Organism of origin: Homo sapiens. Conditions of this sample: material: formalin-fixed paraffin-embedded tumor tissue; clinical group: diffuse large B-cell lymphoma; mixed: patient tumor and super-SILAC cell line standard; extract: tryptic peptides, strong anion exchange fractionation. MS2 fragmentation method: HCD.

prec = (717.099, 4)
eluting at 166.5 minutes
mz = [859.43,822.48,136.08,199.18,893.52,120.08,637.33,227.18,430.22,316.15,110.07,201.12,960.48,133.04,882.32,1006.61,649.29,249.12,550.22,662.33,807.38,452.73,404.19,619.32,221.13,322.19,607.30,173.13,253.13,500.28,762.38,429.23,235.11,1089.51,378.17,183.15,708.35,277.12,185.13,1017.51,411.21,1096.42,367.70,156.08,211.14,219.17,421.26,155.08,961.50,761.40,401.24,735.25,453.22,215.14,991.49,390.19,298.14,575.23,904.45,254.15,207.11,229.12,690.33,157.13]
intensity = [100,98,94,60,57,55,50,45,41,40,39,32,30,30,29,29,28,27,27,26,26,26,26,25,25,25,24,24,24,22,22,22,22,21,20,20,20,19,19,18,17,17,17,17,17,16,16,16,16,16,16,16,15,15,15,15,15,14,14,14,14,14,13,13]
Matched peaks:
110.07: imm H
120.08: imm F
133.04: imm C(cam)
136.08: imm Y
156.08: y(1)
157.13: a(2)
183.15: int. PL-28
185.13: b(2)
207.11: int. YA-28
211.14: int. PL
215.14: int. LT
221.13: int. TF-28
235.11: int. YA
249.12: int. TF
253.13: y(2)
277.12: int. FE
298.14: int. VSE-18
316.15: int. VSE
322.19: b(3)
367.70: b(7)(2+)
378.17: int. TFE
390.19: y(3)
411.21: b(8)(2+)
421.26: b(4)
430.22: y(7)(2+)
452.73: b(9)-18(2+)
550.22: y(4)
607.30: int. PLVC(cam)H
619.32: b(6)-18
637.33: b(6)
649.29: y(5)
762.38: y(6)
859.43: y(7)
904.45: b(9)-18
960.48: y(8)
1089.51: y(9)
Proposed sequence: LAHVSEPSTC(cam)VYALTFETPLVC(cam)HPH
P(correct): 0.99
Molecular formula: C128H193N33O38S2 | Share of listed intensity explained: 58% | Backbone bonds with an ion: 15 of 24 | Taxon: Homo sapiens